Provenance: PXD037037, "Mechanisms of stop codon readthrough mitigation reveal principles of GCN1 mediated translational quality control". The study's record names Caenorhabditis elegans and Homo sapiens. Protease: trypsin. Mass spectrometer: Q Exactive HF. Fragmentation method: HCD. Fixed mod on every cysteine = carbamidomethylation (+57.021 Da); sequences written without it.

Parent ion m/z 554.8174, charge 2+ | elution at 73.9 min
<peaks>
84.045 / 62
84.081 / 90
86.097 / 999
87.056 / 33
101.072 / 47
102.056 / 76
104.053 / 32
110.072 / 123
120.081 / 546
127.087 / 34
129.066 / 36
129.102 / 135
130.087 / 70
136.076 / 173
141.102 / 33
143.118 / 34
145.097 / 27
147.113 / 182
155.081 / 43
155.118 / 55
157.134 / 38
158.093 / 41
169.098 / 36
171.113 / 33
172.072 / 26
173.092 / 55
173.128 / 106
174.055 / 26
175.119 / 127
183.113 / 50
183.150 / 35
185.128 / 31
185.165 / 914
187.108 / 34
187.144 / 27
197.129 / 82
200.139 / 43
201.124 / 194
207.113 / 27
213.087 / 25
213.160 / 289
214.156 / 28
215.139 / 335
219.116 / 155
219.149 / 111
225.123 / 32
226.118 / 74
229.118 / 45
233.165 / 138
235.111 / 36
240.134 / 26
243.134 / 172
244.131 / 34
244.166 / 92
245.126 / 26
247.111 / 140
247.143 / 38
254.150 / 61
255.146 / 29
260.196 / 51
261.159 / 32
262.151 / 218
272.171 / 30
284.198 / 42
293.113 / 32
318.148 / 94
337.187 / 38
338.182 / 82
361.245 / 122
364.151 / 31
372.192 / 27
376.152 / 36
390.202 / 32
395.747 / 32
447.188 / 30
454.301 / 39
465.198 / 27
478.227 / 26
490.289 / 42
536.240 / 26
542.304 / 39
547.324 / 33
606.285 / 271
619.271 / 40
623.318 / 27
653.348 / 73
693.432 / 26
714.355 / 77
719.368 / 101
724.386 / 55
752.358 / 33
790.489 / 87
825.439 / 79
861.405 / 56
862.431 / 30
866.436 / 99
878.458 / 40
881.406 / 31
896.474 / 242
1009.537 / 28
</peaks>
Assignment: VIATAYETLK, probability 99%
PTMs: none
Theoretical neutral mass: 1107.6176 Da
Error: +2.4 ppm
Explained intensity: 42%
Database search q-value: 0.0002
Protein: DnaJ homolog dnj-2 (dnj-2, Q17433)
Position in protein: 84-93
Matched peaks:
m/z 86.097: imm L/I
m/z 185.165: a2
m/z 213.160: b2
m/z 896.474: y8
m/z 147.113: y1
m/z 136.076: imm Y
m/z 129.102: y1-H2O
m/z 361.245: y3
m/z 84.081: imm K-NH3
m/z 825.439: y7
m/z 102.056: imm E
m/z 226.118: internal-ATA-H2O
m/z 653.348: y5
m/z 130.087: y1-NH3
m/z 84.045: imm E-H2O
m/z 724.386: y6
m/z 260.196: y2
m/z 490.289: y4
m/z 284.198: b3
m/z 878.458: y8-H2O
m/z 244.131: internal-ATA
m/z 364.151: internal-AYE
m/z 465.198: internal-TAYE